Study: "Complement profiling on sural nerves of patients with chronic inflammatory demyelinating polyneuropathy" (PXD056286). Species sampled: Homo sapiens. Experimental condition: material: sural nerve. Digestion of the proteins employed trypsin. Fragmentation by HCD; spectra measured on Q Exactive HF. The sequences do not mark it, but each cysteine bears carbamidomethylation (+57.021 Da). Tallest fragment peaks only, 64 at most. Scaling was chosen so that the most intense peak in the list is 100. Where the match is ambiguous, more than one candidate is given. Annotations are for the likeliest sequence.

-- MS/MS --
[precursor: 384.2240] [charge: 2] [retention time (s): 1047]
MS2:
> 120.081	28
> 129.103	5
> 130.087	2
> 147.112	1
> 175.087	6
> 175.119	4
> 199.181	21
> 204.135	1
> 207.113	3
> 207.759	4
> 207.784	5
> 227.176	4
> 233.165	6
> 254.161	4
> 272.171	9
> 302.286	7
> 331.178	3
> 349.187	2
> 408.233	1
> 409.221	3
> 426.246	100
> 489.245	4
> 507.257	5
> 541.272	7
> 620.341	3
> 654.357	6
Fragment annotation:
m/z 426.246: y4
m/z 199.181: a2
m/z 541.272: y5
m/z 654.357: y6
m/z 227.176: b2
m/z 254.161: int. PR
m/z 409.221: y4-17
m/z 408.233: y4-18
Best candidate: ILDPRGP, fairly confident
Modified residues: none
Elemental formula: C34H58N10O10
Mass error: -0.4 ppm
Explained intensity: 60%
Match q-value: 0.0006
Protein match: Pigment epithelium-derived factor (SERPINF1, P36955)
Protein positions: 412-418
Protein's organism: Homo sapiens
Measured neutral mass: 766.433 Da